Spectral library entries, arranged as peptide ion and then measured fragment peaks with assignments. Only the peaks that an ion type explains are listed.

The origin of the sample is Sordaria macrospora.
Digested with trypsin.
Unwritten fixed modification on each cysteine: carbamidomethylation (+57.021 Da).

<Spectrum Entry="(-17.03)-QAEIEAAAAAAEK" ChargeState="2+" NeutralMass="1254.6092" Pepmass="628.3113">
<moz>102.0534 129.1023 147.1125 155.0817 183.0759 215.1385 243.1339 258.1441 276.1546 284.1208 312.1180 314.1690 347.1916 397.2072 418.2270 425.2017 489.2672 554.2457 560.3026 625.2808 631.3395 696.3154 702.3770 831.4208 944.5040</moz>
<h>18 9 11 6 11 24 26 5 6 5 38 6 24 41 22 37 24 19 47 15 49 11 100 99 5</h>
<label>"imm E" "y1-H2O" "y1" "a2" "b2" "int EI-CO" "int EI" "y2-H2O" "y2" "a3" "b3" "int AEI" "y3" "a4" "y4" "b4" "y5" "b5" "y6" "b6" "y7" "b7" "y8" "y9" "y10"</label>
</Spectrum>
Certainty: very strong, 99%

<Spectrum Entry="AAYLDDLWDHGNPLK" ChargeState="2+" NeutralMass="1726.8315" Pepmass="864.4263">
<moz>129.1022 130.0865 136.0753 147.1131 211.1437 249.1593 277.1538 306.1439 344.1448 357.2491 392.1817 528.3137 665.3723 780.3990 949.4514 966.4774 1079.5643 1194.5851 1309.6151 1310.6182</moz>
<h>9 7 100 16 7 16 8 51 8 29 10 19 39 29 7 30 16 17 33 42</h>
<label>"y1-H2O" "y1-NH3" "imm Y" "y1" "int PL" "int YL-CO" "int YL" "b3" "int LDD" "y3" "int YLD" "y5" "y6" "y7" "y8-NH3" "y8" "y9" "y10" "y11" "y11 iso1"</label>
</Spectrum>
Certainty: very strong, 99%